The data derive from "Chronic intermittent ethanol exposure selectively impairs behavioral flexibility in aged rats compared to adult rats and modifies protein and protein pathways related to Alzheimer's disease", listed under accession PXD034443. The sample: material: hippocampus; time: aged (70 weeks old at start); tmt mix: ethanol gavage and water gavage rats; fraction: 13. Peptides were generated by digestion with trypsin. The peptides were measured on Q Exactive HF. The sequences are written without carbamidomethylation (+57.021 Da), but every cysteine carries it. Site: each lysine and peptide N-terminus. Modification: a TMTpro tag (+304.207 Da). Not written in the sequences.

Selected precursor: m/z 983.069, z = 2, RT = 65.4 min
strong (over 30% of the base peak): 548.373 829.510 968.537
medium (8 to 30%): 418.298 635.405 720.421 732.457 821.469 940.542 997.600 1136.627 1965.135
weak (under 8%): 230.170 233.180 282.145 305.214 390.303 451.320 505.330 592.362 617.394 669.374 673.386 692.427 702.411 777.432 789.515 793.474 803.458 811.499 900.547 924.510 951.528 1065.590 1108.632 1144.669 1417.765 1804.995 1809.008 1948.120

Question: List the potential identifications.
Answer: ISSQTFPAPPSPK
Confidence: 99%

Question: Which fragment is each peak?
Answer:
ion	m/z
y5	829.51
y2	548.37
b6	968.54
b8	1136.63
b5	821.47
precursor	1965.14
y7	997.60
y4	732.46
b1	418.30
b4	720.42
y3	635.41
a6	940.54
b5-18	803.46
a8	1108.63
b2	505.33
a1	390.30
y8	1144.67
b7	1065.59
whole tag	305.21
b3	592.36
y6	900.55
y1	451.32
a5	793.47
a4	692.43
y5-18	811.50
b11	1417.77
b4-18	702.41
y3-18	617.39
internal PPS	282.15